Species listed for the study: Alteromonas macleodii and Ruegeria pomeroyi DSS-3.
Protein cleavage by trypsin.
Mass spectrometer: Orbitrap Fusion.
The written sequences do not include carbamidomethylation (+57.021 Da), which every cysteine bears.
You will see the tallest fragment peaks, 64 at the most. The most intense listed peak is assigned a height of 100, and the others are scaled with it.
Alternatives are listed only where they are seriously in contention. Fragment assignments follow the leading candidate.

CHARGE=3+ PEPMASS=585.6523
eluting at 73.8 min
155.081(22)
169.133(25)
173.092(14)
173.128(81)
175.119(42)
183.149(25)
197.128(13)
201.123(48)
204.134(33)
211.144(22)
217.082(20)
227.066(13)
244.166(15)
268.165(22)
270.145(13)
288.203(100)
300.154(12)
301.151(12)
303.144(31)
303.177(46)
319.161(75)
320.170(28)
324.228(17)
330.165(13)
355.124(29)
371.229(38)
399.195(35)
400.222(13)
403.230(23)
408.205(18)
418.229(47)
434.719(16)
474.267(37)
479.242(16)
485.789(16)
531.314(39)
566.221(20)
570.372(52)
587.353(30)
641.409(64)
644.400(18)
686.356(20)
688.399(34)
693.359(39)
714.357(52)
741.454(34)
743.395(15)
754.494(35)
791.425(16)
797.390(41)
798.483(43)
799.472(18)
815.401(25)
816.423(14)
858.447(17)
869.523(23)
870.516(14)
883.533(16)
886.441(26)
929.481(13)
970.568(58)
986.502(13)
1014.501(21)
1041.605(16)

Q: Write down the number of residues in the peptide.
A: A total of 17 residues.

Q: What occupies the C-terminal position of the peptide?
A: K (lysine).

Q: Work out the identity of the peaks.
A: {"204.134": "y_2", "319.161": "y_3", "418.229": "y_4", "531.314": "y_5", "644.400": "y_6", "741.454": "y_7", "371.229": "y_7^2", "320.170": "b_2", "714.357": "b_6", "815.401": "b_7", "408.205": "b_7^2", "886.441": "b_8", "479.242": "b_9^2", "1014.501": "b_10", "301.151": "y_3-18", "400.222": "y_4-18", "303.144": "b_2-17", "797.390": "b_7-18", "434.719": "b_8-18^2", "858.447": "a_8", "986.502": "a_10", "268.165": "internal-GPL", "324.228": "internal-PLL"}

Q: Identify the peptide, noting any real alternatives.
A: YRPPAETAAGPLLVN(deam)GK
Confidence in the match: 0.99

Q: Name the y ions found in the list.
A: y2, y3, y4, y5, y6 and y7.